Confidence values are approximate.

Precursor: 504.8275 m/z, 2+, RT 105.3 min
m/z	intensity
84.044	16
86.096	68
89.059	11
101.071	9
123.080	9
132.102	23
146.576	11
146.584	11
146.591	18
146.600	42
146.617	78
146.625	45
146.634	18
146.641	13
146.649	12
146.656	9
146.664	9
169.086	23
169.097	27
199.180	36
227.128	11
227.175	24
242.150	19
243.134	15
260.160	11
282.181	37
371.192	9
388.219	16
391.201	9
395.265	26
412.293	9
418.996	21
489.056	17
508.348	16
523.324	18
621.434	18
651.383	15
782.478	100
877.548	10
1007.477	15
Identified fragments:
m/z 132.102: y1 +I
m/z 260.160: y2 +Q
m/z 388.219: y3 +Q
m/z 782.478: y7
m/z 227.175: b2 +LL
m/z 395.265: b4 +PA
m/z 508.348: b5 +L
m/z 621.434: b6 +L
m/z 877.548: b8 +QQ
m/z 242.150: y2-H2O
m/z 243.134: y2-NH3
m/z 371.192: y3-NH3
m/z 199.180: a2
m/z 169.097: internal-PA
m/z 282.181: internal-LPA
m/z 523.324: internal-PALLQ
m/z 651.383: internal-PALLQQ
m/z 84.044: Imm-Q-NH3
m/z 86.096: Imm-L/I
m/z 101.071: Imm-Q
Best hit: LLPALLQQI
Est. probability: 60%
Lower-ranked matches: LLPALLQQL, 40%
The I/L forms fit the peaks equally well.

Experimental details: Organism of origin: Homo sapiens. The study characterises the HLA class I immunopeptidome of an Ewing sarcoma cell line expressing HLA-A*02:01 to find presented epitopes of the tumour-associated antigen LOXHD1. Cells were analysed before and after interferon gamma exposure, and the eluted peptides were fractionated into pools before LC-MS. No enzymatic digestion preceded the measurement of these peptides. The mass spectrometer used for acquisition was Orbitrap Fusion.